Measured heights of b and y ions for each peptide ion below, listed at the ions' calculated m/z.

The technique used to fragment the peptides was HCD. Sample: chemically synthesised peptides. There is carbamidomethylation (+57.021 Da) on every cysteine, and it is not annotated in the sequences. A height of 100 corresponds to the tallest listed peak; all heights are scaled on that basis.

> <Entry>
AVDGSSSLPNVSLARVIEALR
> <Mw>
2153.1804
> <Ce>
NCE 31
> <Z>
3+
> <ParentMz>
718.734
171.113 : 26 <b2>
175.119 : 6 <y1>
286.140 : 9 <b3>
343.161 : 4 <b4>
359.240 : 3 <y3>
430.193 : 2 <b5>
564.348 : 3 <y10^2>
604.257 : 1 <b7>
670.904 : 3 <y12^2>
719.430 : 100 <y13^2>
775.972 : 19 <y14^2>
819.489 : 39 <y15^2>
863.005 : 49 <y16^2>
906.521 : 21 <y17^2>
935.031 : 42 <y18^2>
992.545 : 91 <y19^2>

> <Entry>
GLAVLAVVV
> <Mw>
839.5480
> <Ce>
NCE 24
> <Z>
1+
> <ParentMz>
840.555
171.113 : 1 <b2>
217.155 : 1 <y2>
242.150 : 2 <b3>
316.223 : 1 <y3>
341.218 : 9 <b4>
387.260 : 1 <y4>
454.302 : 15 <b5>
500.344 : 3 <y5>
525.340 : 46 <b6>
599.413 : 1 <y6>
624.408 : 100 <b7>
670.450 : 1 <y7>
723.476 : 55 <b8>

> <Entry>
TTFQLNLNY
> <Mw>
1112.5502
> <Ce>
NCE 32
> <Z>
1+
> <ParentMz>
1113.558
182.081 : 5 <y1>
203.103 : 48 <b2>
296.124 : 29 <y2>
350.171 : 23 <b3>
409.208 : 17 <y3>
478.230 : 100 <b4>
523.251 : 9 <y4>
591.314 : 63 <b5>
636.335 : 5 <y5>
705.357 : 23 <b6>
818.441 : 33 <b7>

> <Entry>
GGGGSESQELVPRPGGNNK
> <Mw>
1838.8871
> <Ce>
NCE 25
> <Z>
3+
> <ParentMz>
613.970
115.050 : 5 <b2>
147.113 : 9 <y1>
172.072 : 6 <b3>
229.093 : 13 <b4>
316.125 : 9 <b5>
420.228 : 49 <y8^2>
445.168 : 6 <b6>
469.762 : 45 <y9^2>
526.304 : 11 <y10^2>
590.825 : 31 <y11^2>
654.855 : 23 <y12^2>
698.371 : 100 <y13^2>
762.892 : 60 <y14^2>
806.408 : 40 <y15^2>
834.919 : 17 <y16^2>
839.448 : 13 <y8>
863.429 : 10 <y17^2>